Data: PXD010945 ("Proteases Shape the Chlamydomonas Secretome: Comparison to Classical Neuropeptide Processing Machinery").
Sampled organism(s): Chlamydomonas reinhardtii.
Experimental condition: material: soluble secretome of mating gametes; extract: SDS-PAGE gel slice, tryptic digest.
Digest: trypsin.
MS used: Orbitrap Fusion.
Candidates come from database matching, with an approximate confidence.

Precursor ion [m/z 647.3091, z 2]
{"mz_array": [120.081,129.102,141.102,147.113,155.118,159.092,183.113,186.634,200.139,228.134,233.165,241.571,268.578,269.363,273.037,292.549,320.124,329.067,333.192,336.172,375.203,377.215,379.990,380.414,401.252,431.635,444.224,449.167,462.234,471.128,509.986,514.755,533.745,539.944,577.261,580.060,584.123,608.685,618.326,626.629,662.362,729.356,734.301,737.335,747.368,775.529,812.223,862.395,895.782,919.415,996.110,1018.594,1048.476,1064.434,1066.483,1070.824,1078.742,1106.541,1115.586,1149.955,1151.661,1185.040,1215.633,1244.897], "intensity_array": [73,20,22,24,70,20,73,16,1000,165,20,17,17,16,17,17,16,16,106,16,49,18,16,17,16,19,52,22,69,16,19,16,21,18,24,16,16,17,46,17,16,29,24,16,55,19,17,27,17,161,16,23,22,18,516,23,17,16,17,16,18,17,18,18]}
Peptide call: NIFGDEGVEWK [near certain, 99%]
Molecular formula: C59H84N14O19
Intensity explained: 74%
From protein: Aspartate aminotransferase (CHLRE_02g097900v5, A8I263)
Species: Chlamydomonas reinhardtii
Observed mass: 1292.604 Da
Order taken from the database: N1-I2, G7-V8
Matched peaks:
y1	147.113
y2	333.192
y3	462.234
y5	618.326
y6	747.368
y7	862.395
y8	919.415
y9	1066.483
y9++	533.745
b2	228.134
b3	375.203
y1-H2O	129.102
y3-H2O	444.224
y6-H2O	729.356
y9-H2O	1048.476
a2	200.139
internal FGD	320.124
internal FGDE	449.167
imm(F)	120.081
imm(W)	159.092